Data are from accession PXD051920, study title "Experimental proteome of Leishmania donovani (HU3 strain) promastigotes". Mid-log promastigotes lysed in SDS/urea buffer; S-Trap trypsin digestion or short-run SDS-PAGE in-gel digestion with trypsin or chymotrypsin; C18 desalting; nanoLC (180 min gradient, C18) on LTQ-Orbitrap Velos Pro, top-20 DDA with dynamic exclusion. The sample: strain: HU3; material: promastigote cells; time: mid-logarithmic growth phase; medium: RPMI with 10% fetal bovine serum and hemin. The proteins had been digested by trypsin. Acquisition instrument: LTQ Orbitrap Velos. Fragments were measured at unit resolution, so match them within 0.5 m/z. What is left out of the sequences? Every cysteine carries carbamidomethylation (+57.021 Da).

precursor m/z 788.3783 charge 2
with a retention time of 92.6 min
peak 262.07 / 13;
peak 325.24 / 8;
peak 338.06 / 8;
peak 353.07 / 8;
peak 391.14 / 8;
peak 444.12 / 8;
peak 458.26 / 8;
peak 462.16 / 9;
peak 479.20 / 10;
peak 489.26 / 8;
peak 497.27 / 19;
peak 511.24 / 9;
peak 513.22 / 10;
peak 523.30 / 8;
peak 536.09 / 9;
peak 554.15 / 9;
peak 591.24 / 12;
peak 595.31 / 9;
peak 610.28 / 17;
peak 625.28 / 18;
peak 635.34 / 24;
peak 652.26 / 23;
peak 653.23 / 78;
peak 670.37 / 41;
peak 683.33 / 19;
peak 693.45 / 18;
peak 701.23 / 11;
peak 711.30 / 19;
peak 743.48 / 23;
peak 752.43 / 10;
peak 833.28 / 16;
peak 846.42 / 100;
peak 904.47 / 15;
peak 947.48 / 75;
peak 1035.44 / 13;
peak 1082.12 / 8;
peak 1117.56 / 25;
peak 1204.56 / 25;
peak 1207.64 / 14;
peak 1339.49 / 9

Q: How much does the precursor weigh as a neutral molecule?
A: Evaluating 2 × (m/z − 1.00728) gives 1574.742 Da.

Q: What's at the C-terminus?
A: Arginine, symbol R.

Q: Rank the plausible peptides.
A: ELLGQMANQEAESR 99%

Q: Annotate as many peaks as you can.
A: y(2) +SR = 262.07 | y(3) +E = 391.14 | y(4) +A = 462.16 | y(5) +E = 591.24 | y(7) +NQ = 833.28 | y(8) +A = 904.47 | y(9) +M = 1035.44 | b(7) = 743.48 | y(4)-18 = 444.12 | y(6)-18 = 701.23 | b(3)-18 = 338.06 | b(5)-18 = 523.30 | a(5) = 513.22

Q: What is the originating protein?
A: Double-stranded DNA-binding domain containing protein, putative (CGC20_13130, A0A3S7X1M4), residues 86 to 99.

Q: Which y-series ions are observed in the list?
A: y2, y3, y4, y5, y7, y8 and y9.

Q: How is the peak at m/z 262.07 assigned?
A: m/z 262.07 is assigned as y(2), that is, the last 2 residues (SR), charge 1+.